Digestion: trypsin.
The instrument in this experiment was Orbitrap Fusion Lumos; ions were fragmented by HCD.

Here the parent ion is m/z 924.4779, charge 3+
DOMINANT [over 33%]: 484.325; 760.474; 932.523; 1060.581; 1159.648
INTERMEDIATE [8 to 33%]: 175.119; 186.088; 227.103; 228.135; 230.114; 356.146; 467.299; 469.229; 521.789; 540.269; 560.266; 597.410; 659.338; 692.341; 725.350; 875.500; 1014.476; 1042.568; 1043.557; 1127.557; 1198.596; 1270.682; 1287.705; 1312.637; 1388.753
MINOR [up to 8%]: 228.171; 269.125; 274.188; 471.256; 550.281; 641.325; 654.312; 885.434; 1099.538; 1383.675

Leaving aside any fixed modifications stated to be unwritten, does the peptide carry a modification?
Modifications to report: none.

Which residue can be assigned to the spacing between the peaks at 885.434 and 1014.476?
The match is glutamate (E): gap 129.042, residue mass 129.043.

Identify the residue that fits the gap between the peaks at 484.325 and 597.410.
Delta = 113.085; match: leucine or isoleucine (L/I) (residue mass 113.084).

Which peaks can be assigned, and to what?
y(1) (175.119); y(2) (274.188); y(4) (484.325); y(5) (597.410); y(6) (760.474); y(7) (875.500); y(8) (932.523); y(9) (1060.581); y(10) (1159.648); y(11) (1287.705); y(12) (1388.753); b(2) (228.171); b(5) (471.256); b(7) (659.338); b(9) (885.434); b(10) (1014.476); b(11) (1127.557); b(12) (1198.596); b(13) (1312.637); b(14) (1383.675); b(14) 2+ (692.341); y(4)-NH3 (467.299); y(9)-H2O (1042.568); y(9)-NH3 (1043.557); y(9)-H2O 2+ (521.789); y(11)-NH3 (1270.682); b(7)-H2O (641.325); AN internal (186.088); PE internal (227.103); QV internal (228.135); TQ internal (230.114); PEE internal (356.146); PEEL internal (469.229); PEELA internal (540.269); PEELAN internal (654.312)

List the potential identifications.
VKAGDSTPEELANATQVQGDYLPIVR, probability 99%

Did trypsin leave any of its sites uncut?
Missed sites: 1, after K2.

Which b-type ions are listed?
b2, b5, b7, b9, b10, b11, b12, b13 and b14.

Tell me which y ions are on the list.
y1, y2, y4, y5, y6, y7, y8, y9, y10, y11 and y12.